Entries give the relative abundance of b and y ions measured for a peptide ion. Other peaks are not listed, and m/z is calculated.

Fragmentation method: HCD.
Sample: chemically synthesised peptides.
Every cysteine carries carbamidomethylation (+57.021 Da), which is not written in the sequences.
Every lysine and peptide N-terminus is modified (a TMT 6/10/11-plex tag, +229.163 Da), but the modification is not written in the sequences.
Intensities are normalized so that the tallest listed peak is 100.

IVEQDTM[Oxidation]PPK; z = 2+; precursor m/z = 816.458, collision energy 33
343.254   48 "b1"
376.276   27 "y1"
442.323   29 "b2"
473.328   14 "y2"
570.381   100 "y3"
571.365   38 "b3"
699.424   10 "b4"
717.417   6 "y4"
814.451   33 "b5"
818.464   11 "y5"
915.498   13 "b6"
933.491   3 "y6"
1061.550   4 "y7"
1062.534   15 "b7"
1190.592   4 "y8"
1289.661   4 "y9"

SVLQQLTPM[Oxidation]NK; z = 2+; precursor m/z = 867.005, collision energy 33
317.202   65 "b1"
376.276   41 "y1"
416.271   100 "b2"
490.319   31 "y2"
529.355   92 "b3"
637.354   2 "y3"
657.413   82 "b4"
734.407   78 "y4"
785.472   98 "b5"
898.556   76 "b6"
948.539   14 "y6"
999.604   86 "b7"
1076.597   8 "y7"
1204.656   6 "y8"
1317.740   4 "y9"

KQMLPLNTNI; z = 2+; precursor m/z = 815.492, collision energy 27
246.145   10 "y2"
347.193   5 "y3"
461.235   7 "y4"
528.836   8 "b5 2+"
585.378   32 "b6 2+"
587.428   8 "b1"
642.399   62 "b7 2+"
671.372   55 "y6"
692.923   76 "b8 2+"
715.487   5 "b2"
749.944   100 "b9 2+"
784.456   9 "y7"
846.527   16 "b3"
959.611   71 "b4"
1169.748   12 "b6"
1283.791   7 "b7"
1384.839   3 "b8"

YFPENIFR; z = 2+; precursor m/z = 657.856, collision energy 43
175.119   97 "y1"
322.187   18 "y2"
388.208   2 "y6 2+"
393.234   100 "b1"
435.271   9 "y3"
540.302   93 "b2"
549.314   35 "y4"
637.355   3 "b3"
766.397   32 "b4"
775.410   27 "y6"
880.440   36 "b5"
922.478   14 "y7"
993.524   2 "b6"

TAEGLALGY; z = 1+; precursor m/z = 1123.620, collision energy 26
331.218   7 "b1"
402.255   9 "b2"
531.298   26 "b3"
588.319   16 "b4"
701.403   54 "b5"
772.440   93 "b6"
793.409   2 "y8"
885.524   100 "b7"
942.546   36 "b8"

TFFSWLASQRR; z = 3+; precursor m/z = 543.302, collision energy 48
166.114   3 "y2 2+"
175.119   100 "y1"
273.659   5 "y4 2+"
309.178   5 "y5 2+"
331.218   65 "b1"
365.720   6 "y6 2+"
458.759   2 "y7 2+"
459.279   2 "y3"
478.286   99 "b2"
502.275   4 "y8 2+"
546.311   7 "y4"
575.809   3 "y9 2+"
617.348   12 "y5"
625.355   71 "b3"
649.344   5 "y10 2+"
712.387   62 "b4"
730.432   7 "y6"
898.466   6 "b5"
916.511   1 "y7"

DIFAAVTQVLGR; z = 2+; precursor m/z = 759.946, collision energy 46
175.119   29 "y1"
232.140   9 "y2"
345.197   100 "b1"
444.293   6 "y4"
458.281   31 "b2"
572.352   4 "y5"
605.350   34 "b3"
673.399   5 "y6"
676.387   49 "b4"
747.424   52 "b5"
772.468   3 "y7"
843.505   4 "y8"
846.492   13 "b6"
914.542   6 "y9"
947.540   4 "b7"
1061.610   6 "y10"
1075.599   1 "b8"
1174.694   8 "y11"